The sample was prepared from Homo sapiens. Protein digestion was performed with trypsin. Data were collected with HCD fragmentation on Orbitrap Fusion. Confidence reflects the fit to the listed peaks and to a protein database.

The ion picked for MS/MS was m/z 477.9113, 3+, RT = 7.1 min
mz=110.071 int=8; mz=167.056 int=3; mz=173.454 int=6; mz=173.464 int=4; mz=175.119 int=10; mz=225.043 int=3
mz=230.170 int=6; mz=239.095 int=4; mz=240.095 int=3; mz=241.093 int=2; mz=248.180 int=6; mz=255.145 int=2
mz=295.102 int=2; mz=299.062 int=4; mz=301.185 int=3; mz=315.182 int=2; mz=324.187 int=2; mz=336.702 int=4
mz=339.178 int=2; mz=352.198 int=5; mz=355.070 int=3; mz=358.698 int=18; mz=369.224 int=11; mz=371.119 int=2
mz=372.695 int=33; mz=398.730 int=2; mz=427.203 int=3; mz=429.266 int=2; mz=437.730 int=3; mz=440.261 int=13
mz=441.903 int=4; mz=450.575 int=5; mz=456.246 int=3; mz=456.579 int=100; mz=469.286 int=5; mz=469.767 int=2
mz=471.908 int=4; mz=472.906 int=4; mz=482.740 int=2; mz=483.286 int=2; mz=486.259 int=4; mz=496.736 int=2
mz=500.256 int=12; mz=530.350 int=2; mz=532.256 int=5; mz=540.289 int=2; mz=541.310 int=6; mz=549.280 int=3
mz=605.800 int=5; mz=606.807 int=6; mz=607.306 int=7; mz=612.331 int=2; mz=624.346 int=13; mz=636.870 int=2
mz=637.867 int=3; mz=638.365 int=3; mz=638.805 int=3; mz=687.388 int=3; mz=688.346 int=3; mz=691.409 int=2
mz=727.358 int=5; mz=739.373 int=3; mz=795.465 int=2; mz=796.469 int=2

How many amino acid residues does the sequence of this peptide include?
Length: 10 residues.

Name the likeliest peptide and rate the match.
[+229.1629]-NREDM[+15.9949]TAPPR
Estimated probability: 99%

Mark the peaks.
175.119 → y1
230.170 → cleaved tag
255.145 → y2-NH3
315.182 → b3++
352.198 → y3-NH3
369.224 → y3
372.695 → b4++
440.261 → y4
456.579 → precursor-CH4SO+++
471.908 → precursor-H2O+++
483.286 → b2-NH3
496.736 → b6++
532.256 → b7++
541.310 → y5
612.331 → b3-NH3
624.346 → y6-CH4SO
688.346 → y6
727.358 → b4-NH3
739.373 → y7-CH4SO